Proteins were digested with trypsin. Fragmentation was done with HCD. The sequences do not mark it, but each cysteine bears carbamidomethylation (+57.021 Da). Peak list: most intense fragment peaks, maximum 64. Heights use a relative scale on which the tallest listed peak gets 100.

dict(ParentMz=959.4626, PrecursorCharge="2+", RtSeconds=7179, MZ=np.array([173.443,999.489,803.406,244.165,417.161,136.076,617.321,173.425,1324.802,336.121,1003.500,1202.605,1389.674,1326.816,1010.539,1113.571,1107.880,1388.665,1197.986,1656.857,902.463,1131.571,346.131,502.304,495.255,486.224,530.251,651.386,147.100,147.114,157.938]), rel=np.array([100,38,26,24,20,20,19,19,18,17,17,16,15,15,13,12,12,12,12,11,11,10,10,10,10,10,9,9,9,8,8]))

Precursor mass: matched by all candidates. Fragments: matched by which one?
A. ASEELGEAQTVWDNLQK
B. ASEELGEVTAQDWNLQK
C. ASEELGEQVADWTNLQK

A: ASEELGEAQTVWDNLQK. A count of matched b and y ions gives 10 for A, 7 for B and 6 for C.

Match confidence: 99%
Ions assigned: 803.406 -> y6 | 417.161 -> b4 | 617.321 -> y5 | 1202.605 -> y10 | 1389.674 -> y12 M+1 | 1113.571 -> y9-H2O | 1388.665 -> y12 | 902.463 -> y7 | 1131.571 -> y9 | 502.304 -> y4 | 530.251 -> b5 | 147.114 -> y1